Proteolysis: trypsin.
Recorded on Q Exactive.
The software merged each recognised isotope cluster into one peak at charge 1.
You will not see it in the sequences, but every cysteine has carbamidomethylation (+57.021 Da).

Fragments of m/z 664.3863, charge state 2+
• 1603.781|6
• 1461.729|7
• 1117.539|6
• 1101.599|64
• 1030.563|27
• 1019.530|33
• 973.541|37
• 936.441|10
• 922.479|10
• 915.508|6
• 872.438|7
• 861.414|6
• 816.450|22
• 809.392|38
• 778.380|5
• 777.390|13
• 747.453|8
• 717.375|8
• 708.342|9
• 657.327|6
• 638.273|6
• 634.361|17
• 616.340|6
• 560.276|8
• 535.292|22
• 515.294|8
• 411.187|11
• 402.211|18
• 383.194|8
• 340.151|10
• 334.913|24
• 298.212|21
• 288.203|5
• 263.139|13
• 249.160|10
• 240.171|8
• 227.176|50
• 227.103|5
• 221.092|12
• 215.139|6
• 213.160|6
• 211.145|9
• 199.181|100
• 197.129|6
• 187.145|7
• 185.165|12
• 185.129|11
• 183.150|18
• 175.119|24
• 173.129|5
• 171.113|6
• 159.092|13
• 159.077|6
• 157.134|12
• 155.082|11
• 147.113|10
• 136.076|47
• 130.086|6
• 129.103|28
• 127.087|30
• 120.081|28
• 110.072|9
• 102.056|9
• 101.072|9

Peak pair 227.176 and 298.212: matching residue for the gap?
gap=71.036; residue=alanine (A); residue mass=71.037

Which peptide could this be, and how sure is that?
IIAGPELVGMSLK
Confidence in the match: 0.99

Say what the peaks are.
[(102.056, "imm(E)"), (129.103, "y1-18"), (130.086, "y1-17"), (147.113, "y1"), (199.181, "a2"), (227.176, "b2"), (298.212, "b3"), (535.292, "y5"), (634.361, "y6"), (973.541, "y9"), (1030.563, "y10"), (1101.599, "y11")]

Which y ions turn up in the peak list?
y1, y5, y6, y9, y10 and y11.

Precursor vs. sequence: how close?
m/z (calc) = 664.3863; error = 0.0 ppm.

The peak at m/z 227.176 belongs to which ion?
mz=227.176; ion=b2; description=the first 2 residues (II), charge 1+

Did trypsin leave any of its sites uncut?
No missed cleavages.